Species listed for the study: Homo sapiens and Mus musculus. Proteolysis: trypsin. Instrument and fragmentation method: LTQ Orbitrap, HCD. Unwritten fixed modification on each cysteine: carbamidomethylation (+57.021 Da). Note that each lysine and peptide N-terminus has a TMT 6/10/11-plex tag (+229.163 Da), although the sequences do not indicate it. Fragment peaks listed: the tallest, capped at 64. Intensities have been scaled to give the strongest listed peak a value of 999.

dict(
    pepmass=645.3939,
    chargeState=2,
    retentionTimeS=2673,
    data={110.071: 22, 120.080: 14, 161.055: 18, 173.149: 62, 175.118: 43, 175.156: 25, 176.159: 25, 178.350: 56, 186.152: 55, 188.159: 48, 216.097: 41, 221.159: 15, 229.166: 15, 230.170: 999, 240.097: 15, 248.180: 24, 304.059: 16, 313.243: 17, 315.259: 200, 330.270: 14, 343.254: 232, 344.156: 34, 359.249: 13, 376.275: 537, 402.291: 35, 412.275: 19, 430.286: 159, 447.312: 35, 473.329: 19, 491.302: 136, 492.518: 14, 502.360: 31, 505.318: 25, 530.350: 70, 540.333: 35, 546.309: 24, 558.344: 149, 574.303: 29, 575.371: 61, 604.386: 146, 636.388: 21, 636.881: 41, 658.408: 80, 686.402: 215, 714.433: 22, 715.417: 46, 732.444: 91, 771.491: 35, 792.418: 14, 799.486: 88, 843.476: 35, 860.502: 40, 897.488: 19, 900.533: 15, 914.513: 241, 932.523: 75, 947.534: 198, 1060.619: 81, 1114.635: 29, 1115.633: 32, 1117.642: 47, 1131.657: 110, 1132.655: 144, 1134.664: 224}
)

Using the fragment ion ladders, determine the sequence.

Precursor (2+) at m/z 645.3939: neutral mass 1288.773 Da.

y ladder, read from the C-terminal end, beginning with water plus a proton (19.018):
y1 376.275: +357.257 = K(+229.16)
y2 491.302: +115.027 = D
y3 604.386: +113.084 = L/I
y4 732.444: +128.058 = Q
y5 860.502: +128.058 = Q
y6 947.534: +87.032 = S
Interval from the last y ion to the full peptide (MH+): 342.25 = L/I with the terminal +229.16

From the N-terminus, the b series, with one proton (1.007) as its origin:
b1 343.254: +342.247 = L/I with the terminal +229.16
b2 430.286: +87.032 = S
b3 558.344: +128.058 = Q
b4 686.402: +128.058 = Q
b5 799.486: +113.084 = L/I
b6 914.513: +115.027 = D
Subtract the last b ion from the whole peptide (MH+, less water): 357.26 = K(+229.16)

Spectrum assigned to LSQQLDK (calc. 1288.776 Da). Telling L from I takes more than these masses.

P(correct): 99%
Fragment assignments:
int SQ 216.097
intact tag 230.170
a(1) 315.259
b(1) 343.254
int SQQ 344.156
y(1)-17 359.249
y(1) 376.275
a(2) 402.291
b(2)-18 412.275
b(2) 430.286
y(2) 491.302
a(3) 530.350
b(3)-18 540.333
b(3) 558.344
y(3) 604.386
prec-18^2 636.388
prec-17^2 636.881
a(4) 658.408
b(4) 686.402
y(4)-18 714.433
y(4)-17 715.417
y(4) 732.444
a(5) 771.491
b(5) 799.486
y(5)-17 843.476
y(5) 860.502
b(6)-17 897.488
b(6) 914.513
y(6) 947.534